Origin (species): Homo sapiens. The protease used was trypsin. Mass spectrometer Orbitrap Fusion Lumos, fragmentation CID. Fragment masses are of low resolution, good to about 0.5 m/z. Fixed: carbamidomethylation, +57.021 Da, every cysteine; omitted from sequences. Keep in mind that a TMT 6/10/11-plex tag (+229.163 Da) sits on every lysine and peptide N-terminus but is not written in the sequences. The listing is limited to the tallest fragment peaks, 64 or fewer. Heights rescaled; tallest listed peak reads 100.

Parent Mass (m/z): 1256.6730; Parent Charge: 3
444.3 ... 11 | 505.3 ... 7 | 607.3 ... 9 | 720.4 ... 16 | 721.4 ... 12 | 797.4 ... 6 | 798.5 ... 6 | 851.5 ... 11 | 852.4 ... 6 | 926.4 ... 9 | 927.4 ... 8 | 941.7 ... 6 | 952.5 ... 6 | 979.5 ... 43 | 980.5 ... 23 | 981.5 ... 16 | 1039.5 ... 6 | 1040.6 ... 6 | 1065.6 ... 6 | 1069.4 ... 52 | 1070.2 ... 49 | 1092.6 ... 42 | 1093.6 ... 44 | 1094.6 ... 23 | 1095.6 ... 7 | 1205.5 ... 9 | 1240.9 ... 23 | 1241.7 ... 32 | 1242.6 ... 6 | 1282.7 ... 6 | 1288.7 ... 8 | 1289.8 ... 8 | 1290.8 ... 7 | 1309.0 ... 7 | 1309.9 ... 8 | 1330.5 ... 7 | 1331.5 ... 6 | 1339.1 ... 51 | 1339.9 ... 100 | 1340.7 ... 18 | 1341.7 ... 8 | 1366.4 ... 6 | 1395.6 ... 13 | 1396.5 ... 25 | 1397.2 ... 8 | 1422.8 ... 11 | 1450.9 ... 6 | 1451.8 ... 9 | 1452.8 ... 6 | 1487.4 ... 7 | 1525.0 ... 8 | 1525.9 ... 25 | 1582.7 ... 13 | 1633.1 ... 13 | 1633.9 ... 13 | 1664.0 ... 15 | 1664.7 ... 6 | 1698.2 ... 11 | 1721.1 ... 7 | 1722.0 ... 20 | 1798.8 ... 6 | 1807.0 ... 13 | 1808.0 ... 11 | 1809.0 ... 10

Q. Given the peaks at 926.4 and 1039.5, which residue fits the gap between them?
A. Gap of 113.1 observed, consistent with residue mass 113.1 for leucine or isoleucine (L/I).

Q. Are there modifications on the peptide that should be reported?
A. Negative.

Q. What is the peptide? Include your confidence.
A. {"VDYIMQLPVPMDAALNKEELLEYEEK": "99%"}

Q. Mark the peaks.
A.
b2	444.3
y2	505.3
b3	607.3
b4	720.4
y4	797.4
b5	851.5
b5 M+1	852.4
y5	926.4
y11 2+	941.7
b6	979.5
b6 M+1	980.5
y6	1039.5
y14 2+	1069.4
b7	1092.6
y17 2+	1240.9
b9	1288.7
b9 M+1	1289.8
b19 2+	1309.0
y19 2+	1339.1
y20 2+	1395.6
y22 2+	1525.0